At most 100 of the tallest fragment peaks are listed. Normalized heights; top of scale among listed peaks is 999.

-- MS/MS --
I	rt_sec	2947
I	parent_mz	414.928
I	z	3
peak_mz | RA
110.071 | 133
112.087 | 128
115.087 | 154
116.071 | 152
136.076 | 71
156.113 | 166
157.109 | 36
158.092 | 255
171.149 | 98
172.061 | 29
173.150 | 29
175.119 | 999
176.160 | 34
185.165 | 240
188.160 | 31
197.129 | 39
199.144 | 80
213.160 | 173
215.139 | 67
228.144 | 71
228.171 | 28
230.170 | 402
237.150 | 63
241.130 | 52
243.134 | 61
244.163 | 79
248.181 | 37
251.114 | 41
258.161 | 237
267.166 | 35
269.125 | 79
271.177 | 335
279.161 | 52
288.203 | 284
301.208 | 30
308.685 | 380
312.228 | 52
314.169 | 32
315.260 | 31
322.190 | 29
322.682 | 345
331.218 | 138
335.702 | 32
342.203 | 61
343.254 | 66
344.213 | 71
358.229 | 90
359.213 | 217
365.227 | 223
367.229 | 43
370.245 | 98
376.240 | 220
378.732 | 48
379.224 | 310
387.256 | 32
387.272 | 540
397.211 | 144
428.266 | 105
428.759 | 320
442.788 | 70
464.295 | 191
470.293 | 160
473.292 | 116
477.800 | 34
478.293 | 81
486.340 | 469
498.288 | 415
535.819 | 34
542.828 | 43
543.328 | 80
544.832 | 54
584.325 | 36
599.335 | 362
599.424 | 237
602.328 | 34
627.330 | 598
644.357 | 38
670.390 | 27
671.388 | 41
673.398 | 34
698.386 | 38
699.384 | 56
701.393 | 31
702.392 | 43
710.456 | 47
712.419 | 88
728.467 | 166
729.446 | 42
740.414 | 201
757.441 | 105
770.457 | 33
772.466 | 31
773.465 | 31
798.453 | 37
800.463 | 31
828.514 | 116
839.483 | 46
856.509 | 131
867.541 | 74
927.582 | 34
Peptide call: (tmt)-ERELVVLR
Match confidence: high, 99%
Runners-up: nothing close
Modified residues: a TMT 6/10/11-plex tag on the N-terminus; Chemical formula: C52[13C]4H100N15[15N]O15; Calculated monoisotopic mass: 1241.7659 Da; Share of listed intensity explained: 64%; Backbone bonds with an ion: 7 of 7; Organism: Mus musculus; Precursor neutral mass: 1241.762 Da
Fragment annotation: 175.119 y1+ +R, 288.203 y2+ +L, 387.272 y3+ +V, 486.340 y4+ +V, 599.424 y5+ +L, 728.467 y6+ +E, 442.788 y7++ +R, 359.213 b1+ +(tmt)-E, 258.161 b2++ +R, 644.357 b3+ +E, 322.682 b3++, 757.441 b4+ +L, 379.224 b4++, 856.509 b5+ +V, 428.759 b5++, 478.293 b6++ +V, 157.109 y1-H2O+, 158.092 y1-NH3+, 271.177 y2-NH3+, 370.245 y3-NH3+, 710.456 y6-H2O+, 867.541 y7-NH3+, 498.288 b2-NH3+, 627.330 b3-NH3+, 314.169 b3-NH3++, 740.414 b4-NH3+, 839.483 b5-NH3+, 331.218 a1+, 729.446 a4+, 828.514 a5+, 171.149 int VV-CO, 185.165 int LV-CO, 199.144 int VV, 213.160 int LV, 215.139 int EL-CO, 243.134 int EL, 312.228 int LVV, 342.203 int ELV, 112.087 imm(R-NH3), 230.170 tag ion

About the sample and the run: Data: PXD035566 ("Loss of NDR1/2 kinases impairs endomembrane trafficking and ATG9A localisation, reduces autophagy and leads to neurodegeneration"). The sample was taken from Mus musculus. Sample conditions: strain: C57BL/6J background; material: hippocampus; time: postnatal day 20; extract: total proteome (phospho-enrichment flow-through), high-pH reversed-phase fraction; tmt mix: 5 control and 5 Ndr1/2 double knockout hippocampi; fraction: high-pH fraction 4. Peptides were generated by digestion with trypsin. The spectra come from Orbitrap Eclipse, and fragmentation was by HCD.